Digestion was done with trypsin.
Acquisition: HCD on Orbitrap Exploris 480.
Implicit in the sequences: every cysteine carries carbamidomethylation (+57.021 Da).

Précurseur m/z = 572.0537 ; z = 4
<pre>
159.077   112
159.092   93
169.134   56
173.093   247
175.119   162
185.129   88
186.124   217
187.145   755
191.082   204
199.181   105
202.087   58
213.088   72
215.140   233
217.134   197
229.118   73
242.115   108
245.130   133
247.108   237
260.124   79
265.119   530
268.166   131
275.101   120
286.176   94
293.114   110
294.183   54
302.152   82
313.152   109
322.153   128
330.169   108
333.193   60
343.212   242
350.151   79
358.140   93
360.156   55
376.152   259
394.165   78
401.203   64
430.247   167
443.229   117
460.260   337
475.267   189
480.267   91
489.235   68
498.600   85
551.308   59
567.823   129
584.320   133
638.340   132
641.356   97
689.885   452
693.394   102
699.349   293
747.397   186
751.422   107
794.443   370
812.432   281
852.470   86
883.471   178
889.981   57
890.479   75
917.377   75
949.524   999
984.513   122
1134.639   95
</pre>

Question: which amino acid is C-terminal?
The residue is arginine (R).

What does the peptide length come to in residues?
It has 21 residues.

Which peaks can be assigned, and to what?
- 173.09: int(AT)
- 175.12: y1
- 185.13: int(LA)
- 186.12: int(GK)
- 187.15: int(TL-CO)
- 213.09: int(DP)
- 215.14: int(TL)
- 217.13: int(PF-CO)
- 229.12: int(ID)
- 245.13: int(PF)
- 265.12: a2
- 268.17: int(TLA-H2O)
- 275.10: b2-H2O
- 286.18: int(TLA)
- 293.11: b2
- 302.15: int(PFG)
- 330.17: int(TID)
- 333.19: int(FGK)
- 343.21: y3
- 360.16: int(DPF)
- 376.15: b3-H2O
- 394.17: b3
- 401.20: int(ATID)
- 430.25: int(PFGK)
- 460.26: y13+++
- 475.27: y9++
- 480.27: y4
- 489.24: b4-H2O
- 498.60: y14+++
- 551.31: y5
- 567.82: y11++
- 638.34: y6
- 641.36: y12++
- 689.89: y13++
- 747.40: y14++
- 751.42: y7
- 852.47: y8
- 889.98: y17++
- 890.48: y17++ isotope
- 949.52: y9
- 1134.64: y11

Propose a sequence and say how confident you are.
* EYTLATIDPFGKPTLSAHPAR [99%]
Likely interfering peptide: SATALDYVFR [z=2] - b2 159.08, b3 260.12, y4 584.32, y5 699.35, y6 812.43, y7 883.47, y8 984.51